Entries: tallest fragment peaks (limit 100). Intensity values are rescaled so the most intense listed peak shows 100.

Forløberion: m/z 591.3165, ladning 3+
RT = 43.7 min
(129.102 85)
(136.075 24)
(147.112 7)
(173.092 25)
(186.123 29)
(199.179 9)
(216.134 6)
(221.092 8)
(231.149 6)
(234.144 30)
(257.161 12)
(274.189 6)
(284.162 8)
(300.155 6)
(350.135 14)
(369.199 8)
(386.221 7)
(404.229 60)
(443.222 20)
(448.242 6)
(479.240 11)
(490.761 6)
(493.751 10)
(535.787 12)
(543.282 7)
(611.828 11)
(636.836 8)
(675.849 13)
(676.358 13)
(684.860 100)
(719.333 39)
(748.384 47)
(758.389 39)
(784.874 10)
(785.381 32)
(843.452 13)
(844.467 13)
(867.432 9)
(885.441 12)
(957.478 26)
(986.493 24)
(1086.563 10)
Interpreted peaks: 129.102 -> y1-H2O, 147.112 -> y1, 173.092 -> y3-NH3++, 186.123 -> internal GK, 216.134 -> y2-H2O, 234.144 -> y2, 257.161 -> b3, 284.162 -> internal PSV, 386.221 -> b4-H2O, 404.229 -> b4, 443.222 -> y8++, 493.751 -> y9++, 543.282 -> y10++, 675.849 -> y13-H2O++, 684.860 -> y13++, 748.384 -> y7, 758.389 -> y14++, 867.432 -> y8-H2O, 885.441 -> y8, 986.493 -> y9
Ranked matches:
- AGKFPSVVTHGESLQSK [99%]
Modifications: none
Matched intensity: 65%
Cleavages seen: 8 of 16

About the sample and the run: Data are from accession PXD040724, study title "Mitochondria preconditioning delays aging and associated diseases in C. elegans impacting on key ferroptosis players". The sample was sourced from Caenorhabditis elegans. The study asks whether mild iron depletion, through frataxin silencing or the iron chelator bipyridine, protects C. elegans against hypoxia-, age- and proteotoxicity-induced neuromuscular decline, possibly by counteracting ferroptosis. Proteomics of worm lysates was used to examine the mechanism. About 4000 worms per sample lysed with a TissueLyser II, in-solution tryptic digestion, micro-SPE clean-up, LC-MS/MS on a Q Exactive. Experimental condition: material: whole worms; extract: tryptic digest of worm lysate. Digestion enzyme: trypsin. Mass spectrometer: Q Exactive.